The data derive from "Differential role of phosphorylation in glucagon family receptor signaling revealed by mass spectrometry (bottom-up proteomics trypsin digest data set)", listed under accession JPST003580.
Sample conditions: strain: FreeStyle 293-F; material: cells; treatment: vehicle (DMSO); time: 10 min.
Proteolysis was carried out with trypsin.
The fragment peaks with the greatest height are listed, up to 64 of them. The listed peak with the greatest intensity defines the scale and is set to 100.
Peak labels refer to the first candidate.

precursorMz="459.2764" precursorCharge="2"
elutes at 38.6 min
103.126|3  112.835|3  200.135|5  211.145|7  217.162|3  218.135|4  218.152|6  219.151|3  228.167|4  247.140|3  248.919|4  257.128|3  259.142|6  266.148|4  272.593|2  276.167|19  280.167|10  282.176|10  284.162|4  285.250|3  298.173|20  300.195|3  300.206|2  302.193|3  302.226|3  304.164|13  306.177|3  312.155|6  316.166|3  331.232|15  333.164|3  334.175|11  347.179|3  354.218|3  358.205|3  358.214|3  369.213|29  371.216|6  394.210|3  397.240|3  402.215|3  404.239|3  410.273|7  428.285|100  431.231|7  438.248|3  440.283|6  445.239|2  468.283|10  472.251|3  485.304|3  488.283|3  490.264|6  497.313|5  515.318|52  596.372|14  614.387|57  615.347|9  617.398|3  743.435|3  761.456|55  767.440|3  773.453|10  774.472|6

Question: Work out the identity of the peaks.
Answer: y2 +AK 218.152, y3 +L 331.232, y4 +P 428.285, y5 +S 515.318, y6 +V 614.387, y7 +F 761.456, b2 +(+57.02)-VF 304.164, b4 +VS 490.264, y4-H2O 410.273, y5-H2O 497.313, y6-H2O 596.372, y7-H2O 743.435, b4-H2O 472.251, a2 276.167, int PL 211.145, int VSP-H2O 266.148, int SPL-H2O 280.167, int VSP 284.162, int SPL 298.173, int FVS-H2O 316.166, int FVS 334.175, int SPLA 369.213, int FVSP 431.231

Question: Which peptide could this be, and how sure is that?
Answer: (+57.02)-VFVSPLAK - 85%

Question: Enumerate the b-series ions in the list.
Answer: b2 and b4.